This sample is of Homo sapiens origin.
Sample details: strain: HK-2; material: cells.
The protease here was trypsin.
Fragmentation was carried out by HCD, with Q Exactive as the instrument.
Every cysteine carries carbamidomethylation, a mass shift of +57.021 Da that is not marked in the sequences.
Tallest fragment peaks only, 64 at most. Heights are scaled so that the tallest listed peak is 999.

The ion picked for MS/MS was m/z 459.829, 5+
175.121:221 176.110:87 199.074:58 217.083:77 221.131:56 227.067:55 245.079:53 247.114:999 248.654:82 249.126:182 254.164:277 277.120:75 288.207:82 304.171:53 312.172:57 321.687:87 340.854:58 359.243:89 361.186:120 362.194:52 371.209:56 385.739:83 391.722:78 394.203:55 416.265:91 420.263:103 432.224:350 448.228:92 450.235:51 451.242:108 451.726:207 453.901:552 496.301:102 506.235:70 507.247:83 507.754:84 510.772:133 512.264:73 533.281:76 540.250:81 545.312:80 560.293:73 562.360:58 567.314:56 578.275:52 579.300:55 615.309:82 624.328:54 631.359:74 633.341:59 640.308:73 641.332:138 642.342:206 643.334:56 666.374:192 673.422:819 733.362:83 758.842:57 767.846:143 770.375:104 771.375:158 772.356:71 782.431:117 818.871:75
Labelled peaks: {"175.121": "y1", "361.186": "y3", "432.224": "y4", "545.312": "y5", "321.687": "y6++", "450.235": "y9-H2O++", "640.308": "b5-NH3", "767.846": "b13-H2O++", "818.871": "b14-NH3++"}
Rank 1: IREEELCHHSSSSTPLAADR
ID confidence: high
Not ruled out: none found
Mods: only the fixed ones | Elemental formula: C93H151N31O35S | Explained intensity: 14% | Residues the ladder does not order: I1-T14, A18-D19